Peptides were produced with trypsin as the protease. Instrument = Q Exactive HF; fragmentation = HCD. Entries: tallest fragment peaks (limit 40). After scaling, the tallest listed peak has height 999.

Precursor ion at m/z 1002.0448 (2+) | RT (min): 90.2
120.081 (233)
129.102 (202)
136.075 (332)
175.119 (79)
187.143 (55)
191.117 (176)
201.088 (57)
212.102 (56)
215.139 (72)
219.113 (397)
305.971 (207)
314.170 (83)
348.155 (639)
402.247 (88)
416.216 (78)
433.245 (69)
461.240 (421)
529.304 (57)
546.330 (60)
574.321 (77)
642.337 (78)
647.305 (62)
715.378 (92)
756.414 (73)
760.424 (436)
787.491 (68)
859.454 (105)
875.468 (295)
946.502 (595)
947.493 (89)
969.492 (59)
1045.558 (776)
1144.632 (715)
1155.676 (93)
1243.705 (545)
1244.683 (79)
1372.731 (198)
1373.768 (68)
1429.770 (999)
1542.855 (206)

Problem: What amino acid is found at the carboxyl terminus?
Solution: Arginine [R].

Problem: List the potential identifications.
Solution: FAELLGEVVVADTKENLR [99%]

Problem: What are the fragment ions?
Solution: 120.08: imm F; 175.12: y1; 191.12: a2; 201.09: internal AE; 219.11: b2; 314.17: internal AEL; 348.16: b3; 402.25: y3; 416.22: internal ADTK; 433.25: a4; 461.24: b4; 546.33: a5; 574.32: b5; 715.38: y13++; 760.42: y6; 859.45: b8; 875.47: y7; 946.50: y8; 1045.56: y9; 1144.63: y10; 1243.71: y11; 1372.73: y12; 1429.77: y13; 1542.86: y14

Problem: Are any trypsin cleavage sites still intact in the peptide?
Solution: 1 skipped, after K14.